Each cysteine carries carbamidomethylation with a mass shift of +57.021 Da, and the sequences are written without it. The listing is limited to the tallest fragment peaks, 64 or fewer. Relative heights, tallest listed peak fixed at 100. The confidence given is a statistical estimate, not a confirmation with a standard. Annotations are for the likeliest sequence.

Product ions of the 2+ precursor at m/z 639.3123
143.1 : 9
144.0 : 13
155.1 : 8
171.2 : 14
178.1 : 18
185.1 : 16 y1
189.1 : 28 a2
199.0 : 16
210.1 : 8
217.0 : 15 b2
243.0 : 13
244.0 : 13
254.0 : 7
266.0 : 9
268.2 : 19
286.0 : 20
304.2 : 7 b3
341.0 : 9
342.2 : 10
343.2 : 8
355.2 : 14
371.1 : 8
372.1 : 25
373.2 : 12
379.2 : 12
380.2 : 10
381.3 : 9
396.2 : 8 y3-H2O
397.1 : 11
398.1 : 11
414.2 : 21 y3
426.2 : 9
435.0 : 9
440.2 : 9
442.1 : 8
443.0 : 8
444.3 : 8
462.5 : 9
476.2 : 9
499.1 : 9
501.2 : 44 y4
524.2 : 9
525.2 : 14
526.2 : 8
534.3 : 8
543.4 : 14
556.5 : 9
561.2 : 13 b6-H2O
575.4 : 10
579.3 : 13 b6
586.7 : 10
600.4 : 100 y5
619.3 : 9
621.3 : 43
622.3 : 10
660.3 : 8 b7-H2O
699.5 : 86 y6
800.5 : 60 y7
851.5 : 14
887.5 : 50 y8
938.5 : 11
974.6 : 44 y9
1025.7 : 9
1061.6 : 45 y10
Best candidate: DTSSSTVVSTQR(+10)
Match probability: 0.99
Formula: C43[13C]6H86N12[15N]4O23
Monoisotopic mass: 1276.6134 Da
Matched intensity: 50%
Bonds covered: 9 of 11
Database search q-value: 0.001
Taxon: Homo sapiens

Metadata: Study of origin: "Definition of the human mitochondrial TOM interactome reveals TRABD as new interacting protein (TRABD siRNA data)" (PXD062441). Species of origin: Homo sapiens. Sample details: strain: HEK293 Flp-In T-REx; material: whole cell lysate; medium: SILAC DMEM high glucose with 10% dialyzed FBS; time: 72 h after siRNA transfection; silac mix: TRABD siRNA versus non-targeting siRNA. The enzyme used for digestion was trypsin. Setup: Orbitrap Ascend, HCD. The fragment scans are low resolution (about ±0.5 m/z).